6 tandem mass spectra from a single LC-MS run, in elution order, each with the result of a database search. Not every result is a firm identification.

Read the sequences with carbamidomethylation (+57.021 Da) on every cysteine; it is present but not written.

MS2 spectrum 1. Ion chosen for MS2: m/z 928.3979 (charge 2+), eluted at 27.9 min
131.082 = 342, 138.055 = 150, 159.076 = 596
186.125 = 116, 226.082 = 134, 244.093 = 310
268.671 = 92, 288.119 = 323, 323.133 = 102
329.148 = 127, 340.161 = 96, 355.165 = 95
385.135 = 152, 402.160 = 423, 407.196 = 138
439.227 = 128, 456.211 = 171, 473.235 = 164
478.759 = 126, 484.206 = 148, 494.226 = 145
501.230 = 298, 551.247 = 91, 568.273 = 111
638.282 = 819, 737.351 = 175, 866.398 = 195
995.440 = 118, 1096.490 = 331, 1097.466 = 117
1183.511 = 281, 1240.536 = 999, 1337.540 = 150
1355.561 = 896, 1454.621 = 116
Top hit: SAENVN[Deamidated]GSTEEVGSSMEK (confidence 90%)
Peak identities:
y3: 407.196
y4: 494.226
y6: 638.282
y7: 737.351
y8: 866.398
y9: 995.440
y10: 1096.490
y11: 1183.511
y12: 1240.536
y13: 1355.561
y14: 1454.621
b2: 159.076
b3: 288.119
b4: 402.160
b5: 501.230
y13-H2O: 1337.540
b4-NH3: 385.135
b5-NH3: 484.206
a2: 131.082
a5: 473.235
int EN-H2O: 226.082
int EN: 244.093
int NVN[Deamidated]: 329.148

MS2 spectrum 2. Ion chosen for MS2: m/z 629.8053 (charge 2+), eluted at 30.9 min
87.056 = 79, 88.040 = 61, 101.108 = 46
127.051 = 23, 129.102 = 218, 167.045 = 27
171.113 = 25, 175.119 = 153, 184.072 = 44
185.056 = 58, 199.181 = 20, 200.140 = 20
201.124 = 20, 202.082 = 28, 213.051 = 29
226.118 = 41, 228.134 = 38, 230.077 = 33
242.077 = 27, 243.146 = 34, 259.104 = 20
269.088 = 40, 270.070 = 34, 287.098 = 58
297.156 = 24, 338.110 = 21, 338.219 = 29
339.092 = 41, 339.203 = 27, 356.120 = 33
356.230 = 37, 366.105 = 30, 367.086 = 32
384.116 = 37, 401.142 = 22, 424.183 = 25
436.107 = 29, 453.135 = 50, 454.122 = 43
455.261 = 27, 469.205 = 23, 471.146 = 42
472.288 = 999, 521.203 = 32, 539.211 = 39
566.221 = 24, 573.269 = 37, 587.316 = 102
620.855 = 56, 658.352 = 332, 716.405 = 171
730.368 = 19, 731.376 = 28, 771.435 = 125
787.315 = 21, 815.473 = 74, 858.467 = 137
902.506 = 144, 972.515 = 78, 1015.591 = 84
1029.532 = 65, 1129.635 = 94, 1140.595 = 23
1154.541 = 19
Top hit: NN[Deamidated]GNSLADPSLR (confidence 95%)
Peak identities:
y1: 175.119
y4: 472.288
y5: 587.316
y6: 658.352
y7: 771.435
y8: 858.467
y9: 972.515
y10: 1029.532
b2: 230.077
b3: 287.098
b4: 401.142
b8: 787.315
y4-NH3: 455.261
b2-NH3: 213.051
b3-H2O: 269.088
b3-NH3: 270.070
b4-NH3: 384.116
b5-NH3: 471.146
a1: 87.056
a2: 202.082
a3: 259.104
int SL: 201.124
imm(D): 88.040

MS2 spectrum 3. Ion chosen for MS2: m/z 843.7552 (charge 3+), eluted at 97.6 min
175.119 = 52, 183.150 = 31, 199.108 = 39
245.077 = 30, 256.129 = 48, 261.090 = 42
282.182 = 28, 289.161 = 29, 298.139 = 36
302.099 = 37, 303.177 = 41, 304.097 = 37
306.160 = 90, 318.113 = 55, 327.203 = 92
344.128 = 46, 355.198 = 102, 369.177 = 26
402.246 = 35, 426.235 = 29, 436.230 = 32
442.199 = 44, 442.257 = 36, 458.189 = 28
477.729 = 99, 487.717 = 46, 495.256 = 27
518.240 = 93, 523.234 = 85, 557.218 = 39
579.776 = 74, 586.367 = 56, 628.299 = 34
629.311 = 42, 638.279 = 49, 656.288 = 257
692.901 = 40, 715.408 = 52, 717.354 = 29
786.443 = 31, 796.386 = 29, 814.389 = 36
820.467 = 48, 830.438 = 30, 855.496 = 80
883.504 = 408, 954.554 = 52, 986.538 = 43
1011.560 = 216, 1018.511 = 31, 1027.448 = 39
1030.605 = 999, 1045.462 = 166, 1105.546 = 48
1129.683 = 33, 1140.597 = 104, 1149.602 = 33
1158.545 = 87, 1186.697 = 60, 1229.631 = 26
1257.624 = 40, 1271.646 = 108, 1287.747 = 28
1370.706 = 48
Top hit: TPQTDASLCAIVMEGAPAEALVAGR selected as M+1 (confidence 98%)
Peak identities:
y1: 175.119
y3: 303.177
y4: 402.246
y6: 586.367
y7: 715.408
y8: 786.443
y9: 883.504
y9++: 442.257
y11: 1011.560
y12: 1140.597
y13: 1271.646
y14: 1370.706
b2: 199.108
b8: 814.389
b10: 1045.462
b11: 1158.545
b12: 1257.624
b8-H2O: 796.386
b10-H2O: 1027.448
int PAE: 298.139
int MEG: 318.113
int APAE: 369.177

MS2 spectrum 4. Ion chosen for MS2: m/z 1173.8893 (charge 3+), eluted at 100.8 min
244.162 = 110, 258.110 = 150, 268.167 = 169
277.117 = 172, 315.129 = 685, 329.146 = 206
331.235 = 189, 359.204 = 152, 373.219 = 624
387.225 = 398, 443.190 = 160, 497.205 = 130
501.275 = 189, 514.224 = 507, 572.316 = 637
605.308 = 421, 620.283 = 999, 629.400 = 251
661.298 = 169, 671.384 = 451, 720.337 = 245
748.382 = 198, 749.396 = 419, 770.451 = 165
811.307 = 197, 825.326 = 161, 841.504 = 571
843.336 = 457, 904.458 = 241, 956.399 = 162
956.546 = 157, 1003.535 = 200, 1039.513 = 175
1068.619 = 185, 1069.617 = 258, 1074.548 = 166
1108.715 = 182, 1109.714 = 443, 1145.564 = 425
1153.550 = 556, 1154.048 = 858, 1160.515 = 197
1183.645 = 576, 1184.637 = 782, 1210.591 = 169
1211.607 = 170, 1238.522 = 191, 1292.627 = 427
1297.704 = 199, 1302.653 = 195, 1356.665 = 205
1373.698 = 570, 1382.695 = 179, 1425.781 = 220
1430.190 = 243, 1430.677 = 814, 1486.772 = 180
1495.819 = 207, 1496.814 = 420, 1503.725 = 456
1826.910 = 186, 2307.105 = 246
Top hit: NAEQAFFEYIPMDHGASDAGAIDIN[Deamidated]AVVAQPTR (confidence 80%)
Peak identities:
y3: 373.219
y4: 501.275
y5: 572.316
y6: 671.384
y7: 770.451
y8: 841.504
y10: 1069.617
y11: 1184.637
y12: 1297.704
y14: 1425.781
y15: 1496.814
y19: 1826.910
y23: 2307.105
y23++: 1154.048
y24++: 1210.591
y26++: 1356.665
y27++: 1430.190
y28++: 1503.725
b3: 315.129
b4: 443.190
b5: 514.224
b6: 661.298
y23-NH3++: 1145.564
b5-NH3: 497.205
int EQ: 258.110
int FE: 277.117
int AEQ: 329.146

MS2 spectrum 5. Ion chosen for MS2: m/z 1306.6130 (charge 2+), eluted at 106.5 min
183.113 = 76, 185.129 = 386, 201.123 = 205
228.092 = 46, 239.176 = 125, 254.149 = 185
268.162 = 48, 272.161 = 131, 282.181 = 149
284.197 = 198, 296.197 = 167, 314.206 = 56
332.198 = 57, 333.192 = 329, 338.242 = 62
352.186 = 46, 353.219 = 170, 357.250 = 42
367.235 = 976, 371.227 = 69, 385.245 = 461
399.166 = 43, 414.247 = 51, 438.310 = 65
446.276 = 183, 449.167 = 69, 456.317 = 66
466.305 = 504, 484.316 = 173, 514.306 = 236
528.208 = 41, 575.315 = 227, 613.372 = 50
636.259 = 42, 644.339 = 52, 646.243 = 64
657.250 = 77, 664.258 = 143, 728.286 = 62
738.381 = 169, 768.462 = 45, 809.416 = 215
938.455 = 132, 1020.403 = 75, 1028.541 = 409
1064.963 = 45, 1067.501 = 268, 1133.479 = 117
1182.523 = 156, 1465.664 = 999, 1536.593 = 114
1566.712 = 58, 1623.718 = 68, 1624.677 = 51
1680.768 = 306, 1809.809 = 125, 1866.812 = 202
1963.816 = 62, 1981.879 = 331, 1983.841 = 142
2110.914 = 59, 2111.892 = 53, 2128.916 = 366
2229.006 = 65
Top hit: LAVTVFN[Deamidated]GEGGTPWDEEAYELWK (confidence 90%)
Peak identities:
y2: 333.192
y3: 446.276
y4: 575.315
y5: 738.381
y6: 809.416
y7: 938.455
y8: 1067.501
y9: 1182.523
y11: 1465.664
y12: 1566.712
y13: 1623.718
y14: 1680.768
y15: 1809.809
y16: 1866.812
y17: 1981.879
y18: 2128.916
y18++: 1064.963
b2: 185.129
b3: 284.197
b4: 385.245
b5: 484.316
y17-H2O: 1963.816
y18-H2O: 2110.914
y18-NH3: 2111.892
b4-H2O: 367.235
b5-H2O: 466.305
b6-H2O: 613.372
a4: 357.250
a5: 456.317
int VT-H2O: 183.113
int VT: 201.123
int AVT-H2O: 254.149
int AVT: 272.161
int AVTV: 371.227
int PWD: 399.166
int FN[Deamidated]GE: 449.167
int PWDE: 528.208
int PWDEE: 657.250
int PWDEEA: 728.286

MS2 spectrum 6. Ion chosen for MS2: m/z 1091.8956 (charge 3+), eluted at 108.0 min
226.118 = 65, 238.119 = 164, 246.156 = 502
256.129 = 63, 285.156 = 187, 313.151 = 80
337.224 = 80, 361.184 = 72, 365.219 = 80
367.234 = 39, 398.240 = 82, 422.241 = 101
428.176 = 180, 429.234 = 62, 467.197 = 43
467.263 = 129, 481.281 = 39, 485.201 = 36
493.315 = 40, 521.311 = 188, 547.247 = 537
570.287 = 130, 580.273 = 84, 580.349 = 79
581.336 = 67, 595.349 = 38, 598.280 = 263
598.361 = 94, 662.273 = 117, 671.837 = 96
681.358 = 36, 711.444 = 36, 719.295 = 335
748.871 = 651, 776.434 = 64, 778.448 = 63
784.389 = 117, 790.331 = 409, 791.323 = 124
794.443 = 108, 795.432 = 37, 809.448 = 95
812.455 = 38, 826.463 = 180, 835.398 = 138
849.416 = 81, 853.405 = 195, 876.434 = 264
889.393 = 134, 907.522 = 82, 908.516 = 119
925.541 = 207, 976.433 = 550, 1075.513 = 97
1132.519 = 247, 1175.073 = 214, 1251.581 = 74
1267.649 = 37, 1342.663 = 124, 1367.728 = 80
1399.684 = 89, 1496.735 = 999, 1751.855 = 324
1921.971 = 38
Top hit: VNALSLLDVPGASNGLPSAPGPLGVSVAGN[Deamidated]GEDAR selected as M+1 (confidence 90%)
Peak identities:
y2: 246.156
y3: 361.184
y5: 547.247
y6: 662.273
y7: 719.295
y8: 790.331
y9: 889.393
y10: 976.433
y11: 1075.513
y12: 1132.519
y14: 1342.663
y14++: 671.837
y15: 1399.684
y16: 1496.735
y16++: 748.871
y17++: 784.389
y19: 1751.855
y19++: 876.434
y21: 1921.971
b3: 285.156
b4: 398.240
b6: 598.361
b7: 711.444
b8: 826.463
b9: 925.541
b5-H2O: 467.263
b6-H2O: 580.349
b6-NH3: 581.336
b8-NH3: 809.448
b9-H2O: 907.522
b9-NH3: 908.516
int PGA: 226.118
int PSA-H2O: 238.119
int PSA: 256.129
int PGAS: 313.151
int PGPL: 365.219
int PLGV: 367.234
int PGPLG: 422.241
int SLLD: 429.234
int PGPLGV: 521.311

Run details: Sample: Myxococcus xanthus DK 1622. Sample conditions: strain: DK1622 derivative. The protein sample was treated with trypsin for digestion. Instrument = Q Exactive.